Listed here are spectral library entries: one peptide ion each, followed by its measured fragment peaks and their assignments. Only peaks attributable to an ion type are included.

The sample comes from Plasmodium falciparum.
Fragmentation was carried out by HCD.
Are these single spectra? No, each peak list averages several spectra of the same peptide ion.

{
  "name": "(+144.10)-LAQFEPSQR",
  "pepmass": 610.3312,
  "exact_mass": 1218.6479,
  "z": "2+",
  "mz": [145.109, 158.092, 175.118, 258.193, 329.229, 429.296, 457.289, 469.253, 470.236, 487.263, 576.364, 598.295, 601.328, 601.814, 604.358, 616.305, 705.407, 733.401, 763.373, 873.423, 874.409, 891.433, 962.468],
  "h": [215, 31, 57, 49, 32, 81, 284, 48, 172, 1000, 79, 43, 70, 105, 178, 194, 30, 247, 267, 35, 43, 165, 415],
  "label": ["whole tag", "y1-NH3", "y1", "b1", "b2", "a3", "b3", "y4-H2O", "y4-NH3", "y4", "a4", "y5-H2O", "parent-H2O^2", "parent-NH3^2", "b4", "y5", "a5", "b5", "y6", "y7-H2O", "y7-NH3", "y7", "y8"]
}
How sure: 99%

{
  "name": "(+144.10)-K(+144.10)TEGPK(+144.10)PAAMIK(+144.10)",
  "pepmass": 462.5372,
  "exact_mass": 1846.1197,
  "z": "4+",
  "mz": [145.109, 169.097, 209.156, 291.215, 324.202, 330.699, 352.712, 358.560, 370.259, 404.299, 414.590, 427.279, 438.269, 523.838, 535.339, 537.338, 572.362, 600.871, 606.376, 621.382, 647.397, 656.391, 656.901, 677.414, 704.418, 774.466],
  "h": [250, 83, 70, 1000, 221, 90, 135, 117, 101, 757, 262, 71, 163, 128, 323, 457, 102, 286, 335, 314, 96, 61, 315, 132, 112, 240],
  "label": ["whole tag", "int PA", "b1^2", "y1", "b3^2", "y5-NH3^2", "b4^2", "b6^3", "int PK(+144.10)", "y2", "b8^3", "int GPK(+144.10)", "b9^3", "y7^2", "y3", "b6^2", "y8^2", "y9^2", "y4", "b8^2", "b3", "y10-H2O^2", "b9^2", "y5", "b4", "y6"]
}
How sure: 99%

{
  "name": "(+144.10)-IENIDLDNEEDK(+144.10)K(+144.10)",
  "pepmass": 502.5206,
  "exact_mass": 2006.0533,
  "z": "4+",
  "mz": [102.055, 145.108, 201.125, 202.083, 216.099, 226.084, 228.136, 229.120, 230.079, 230.198, 244.094, 258.194, 282.210, 291.216, 339.724, 387.238, 395.241, 404.246, 459.763, 468.768, 473.287, 484.254, 517.277, 525.790, 563.415, 574.297, 574.792, 583.304, 586.373, 614.367, 631.337, 639.847, 688.849, 697.361, 712.369, 729.395, 807.486],
  "h": [91, 420, 278, 44, 43, 61, 49, 161, 113, 92, 70, 206, 1000, 702, 179, 196, 116, 229, 169, 181, 130, 51, 163, 555, 183, 63, 148, 412, 83, 270, 67, 197, 50, 112, 50, 450, 50],
  "label": ["immonium E", "whole tag", "int ID-CO", "int DN-CO", "int EN-CO", "int EN-H2O", "int NI", "int ID", "int DN", "a1", "int EN", "b1", "y2^2", "y1", "y3^2", "b2", "y4-H2O^2", "y4^2", "y5-H2O^2", "y5^2", "a3", "b3-NH3", "y6-NH3^2", "y6^2", "y2", "y7-H2O^2", "y7-NH3^2", "y7^2", "a4", "b4", "y8-NH3^2", "y8^2", "y9-NH3^2", "y9^2", "b5-NH3", "b5", "y4"]
}
How sure: 99%

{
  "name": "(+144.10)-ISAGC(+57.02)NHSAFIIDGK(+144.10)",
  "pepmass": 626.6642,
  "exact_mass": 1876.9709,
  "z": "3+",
  "mz": [110.072, 133.043, 145.108, 207.088, 219.113, 225.099, 230.198, 258.193, 291.216, 306.145, 345.227, 348.237, 416.264, 434.200, 442.713, 463.265, 473.285, 477.224, 486.230, 512.743, 521.748, 576.350, 595.282, 605.322, 633.317, 689.434, 719.365, 747.361, 836.503, 907.541, 994.573],
  "h": [546, 24, 376, 42, 36, 64, 59, 78, 256, 58, 36, 1000, 65, 60, 200, 277, 72, 239, 227, 159, 118, 243, 52, 42, 65, 110, 36, 194, 76, 54, 46],
  "label": ["immonium H", "immonium C(cam)", "whole tag", "int HS-H2O", "int AF", "int HS", "a1", "b1", "y1", "int SAF", "b2", "y2", "b3", "b7-NH3^2", "b7^2", "y3", "b4", "b8-H2O^2", "b8^2", "b9-H2O^2", "b9^2", "y4", "b10^2", "a5", "b5", "y5", "a6", "b6", "y6", "y7", "y8"]
}
How sure: 99%